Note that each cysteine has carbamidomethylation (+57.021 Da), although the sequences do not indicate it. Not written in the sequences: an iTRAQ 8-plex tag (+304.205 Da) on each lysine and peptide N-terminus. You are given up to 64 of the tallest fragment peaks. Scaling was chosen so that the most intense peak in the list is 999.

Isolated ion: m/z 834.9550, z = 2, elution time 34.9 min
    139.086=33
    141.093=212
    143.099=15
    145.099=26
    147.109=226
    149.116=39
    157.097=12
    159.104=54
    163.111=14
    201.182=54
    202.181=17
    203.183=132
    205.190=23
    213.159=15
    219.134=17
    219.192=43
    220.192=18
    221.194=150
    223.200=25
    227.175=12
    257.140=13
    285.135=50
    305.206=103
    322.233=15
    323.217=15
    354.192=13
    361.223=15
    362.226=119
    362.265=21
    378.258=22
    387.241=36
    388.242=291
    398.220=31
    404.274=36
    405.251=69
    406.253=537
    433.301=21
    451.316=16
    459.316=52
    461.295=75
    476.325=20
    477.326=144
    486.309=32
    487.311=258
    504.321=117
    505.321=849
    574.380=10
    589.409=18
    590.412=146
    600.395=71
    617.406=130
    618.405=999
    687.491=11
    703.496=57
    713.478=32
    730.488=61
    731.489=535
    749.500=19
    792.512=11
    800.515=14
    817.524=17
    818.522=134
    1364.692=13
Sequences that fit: no confident match

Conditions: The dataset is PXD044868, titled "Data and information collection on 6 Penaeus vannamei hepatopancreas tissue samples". Sample species: Penaeus vannamei. Experimental condition: material: hepatopancreas; treatment: white spot syndrome virus infection; time: 12 h post infection. The protease here was trypsin. Measurements were performed with Q Exactive HF as the instrument.